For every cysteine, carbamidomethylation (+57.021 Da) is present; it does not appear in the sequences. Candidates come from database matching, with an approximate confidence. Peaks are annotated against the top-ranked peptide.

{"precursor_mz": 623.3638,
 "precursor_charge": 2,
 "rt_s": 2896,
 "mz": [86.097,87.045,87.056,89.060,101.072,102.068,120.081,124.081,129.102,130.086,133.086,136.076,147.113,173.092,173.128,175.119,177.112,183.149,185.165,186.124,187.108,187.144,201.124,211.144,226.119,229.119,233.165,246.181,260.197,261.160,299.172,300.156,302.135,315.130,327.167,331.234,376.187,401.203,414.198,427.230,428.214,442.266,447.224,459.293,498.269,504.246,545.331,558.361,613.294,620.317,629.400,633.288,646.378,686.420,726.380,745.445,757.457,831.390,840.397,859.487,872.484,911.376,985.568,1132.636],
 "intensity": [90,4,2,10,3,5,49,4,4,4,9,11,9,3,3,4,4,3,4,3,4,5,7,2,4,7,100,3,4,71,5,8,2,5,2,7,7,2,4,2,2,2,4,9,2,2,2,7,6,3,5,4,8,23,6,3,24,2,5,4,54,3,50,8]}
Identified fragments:
- 147.113: y1+ +K
- 260.197: y2+ +L
- 331.234: y3+ +A
- 459.293: y4+ +Q
- 558.361: y5+ +V
- 629.400: y6+ +A
- 686.420: y7+ +G
- 757.457: y8+ +A
- 872.484: y9+ +D
- 985.568: y10+ +I
- 1132.636: y11+ +F
- 261.160: b2+ +IF
- 129.102: y1-H2O+
- 130.086: y1-NH3+
- 442.266: y4-NH3+
- 233.165: a2+
- 201.124: internal ID-CO
- 229.119: internal ID
- 299.172: internal AVQ
- 300.156: internal IDA
- 315.130: internal DAGA
- 376.187: internal FID
- 447.224: internal FIDA
- 86.097: imm(L/I)
- 101.072: imm(Q)
- 120.081: imm(F)
Match: IFIDAGAVQALK
Estimated probability: 0.99
Other candidates: none close
PTMs: none
Calculated monoisotopic mass: 1244.7129 Da
Error: +0.1 ppm
Explained intensity: 79%
Bonds covered: 11 of 11
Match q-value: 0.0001
Protein match: Glutamate 5-kinase (proB, P73071)
Position in protein: 284-295
Observed mass: 1244.713 Da
Stretches of unproven order: none

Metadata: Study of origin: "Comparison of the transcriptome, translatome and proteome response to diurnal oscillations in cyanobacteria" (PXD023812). Species of origin: Synechocystis sp. PCC 6803 substr. GT-I. Proteins were subjected to digestion with trypsin. Acquisition details: instrument Q Exactive HF, fragmentation HCD.